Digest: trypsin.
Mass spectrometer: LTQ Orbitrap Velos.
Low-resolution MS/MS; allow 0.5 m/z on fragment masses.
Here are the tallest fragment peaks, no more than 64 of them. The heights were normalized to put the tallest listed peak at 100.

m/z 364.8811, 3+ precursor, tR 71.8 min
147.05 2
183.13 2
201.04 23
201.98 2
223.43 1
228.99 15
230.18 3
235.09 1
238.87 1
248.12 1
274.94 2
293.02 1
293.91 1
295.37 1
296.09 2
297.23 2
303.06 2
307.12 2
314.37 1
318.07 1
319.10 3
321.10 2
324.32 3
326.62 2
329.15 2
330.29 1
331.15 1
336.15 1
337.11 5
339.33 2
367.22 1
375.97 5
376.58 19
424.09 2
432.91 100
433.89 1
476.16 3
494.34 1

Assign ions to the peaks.
476.16 is y4; 376.58 is y6 2+; 432.91 is y7 2+; 228.99 is b2; 201.04 is a2

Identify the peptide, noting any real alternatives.
- DLLFKDLTK (99%)

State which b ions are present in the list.
b2.

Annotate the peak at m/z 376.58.
m/z 376.58, ion y6 2+, the last 6 residues (FKDLTK), charge 2+.

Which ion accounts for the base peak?
m/z 432.91 corresponds to y7 2+, i.e. the last 7 residues (LFKDLTK), charge 2+.

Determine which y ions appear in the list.
y4, y6 and y7.